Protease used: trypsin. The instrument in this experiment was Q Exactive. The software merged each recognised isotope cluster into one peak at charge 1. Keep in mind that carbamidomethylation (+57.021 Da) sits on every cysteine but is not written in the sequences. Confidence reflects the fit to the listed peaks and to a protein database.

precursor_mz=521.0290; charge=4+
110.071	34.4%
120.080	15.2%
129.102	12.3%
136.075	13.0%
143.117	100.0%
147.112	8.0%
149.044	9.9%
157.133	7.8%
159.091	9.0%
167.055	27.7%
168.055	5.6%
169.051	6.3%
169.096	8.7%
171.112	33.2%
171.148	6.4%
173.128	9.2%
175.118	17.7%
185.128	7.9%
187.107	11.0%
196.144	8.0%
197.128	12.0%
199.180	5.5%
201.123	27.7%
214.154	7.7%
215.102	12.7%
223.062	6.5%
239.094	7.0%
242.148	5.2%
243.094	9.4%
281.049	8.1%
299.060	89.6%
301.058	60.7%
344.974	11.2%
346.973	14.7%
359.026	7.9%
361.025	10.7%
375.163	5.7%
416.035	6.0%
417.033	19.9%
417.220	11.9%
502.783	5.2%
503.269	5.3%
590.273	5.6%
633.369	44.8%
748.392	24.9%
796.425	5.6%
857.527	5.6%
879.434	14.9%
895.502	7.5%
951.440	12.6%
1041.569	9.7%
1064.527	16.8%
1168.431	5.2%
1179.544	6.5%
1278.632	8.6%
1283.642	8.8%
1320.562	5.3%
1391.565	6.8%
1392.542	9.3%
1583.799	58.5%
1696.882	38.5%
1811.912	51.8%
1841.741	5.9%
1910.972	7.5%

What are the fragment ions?
y1 +R (175.118), y5 (633.369), y6 +D (748.392), y7 +M (879.434), y11 (1283.642), y14 +SGR (1583.799), y15 +I (1696.882), y16 +D (1811.912), y17 +V (1910.972), y18^4+ +V (503.269), b2 +AV (171.112), b9 (895.502), a2 (143.117), internal IS-CO (173.128), internal VD-CO (187.107), internal IS (201.123), internal VD (215.102), Imm-H (110.071), Imm-F (120.080)

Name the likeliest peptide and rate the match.
1. AVVDISGRPGLHMDIPFTR - very strong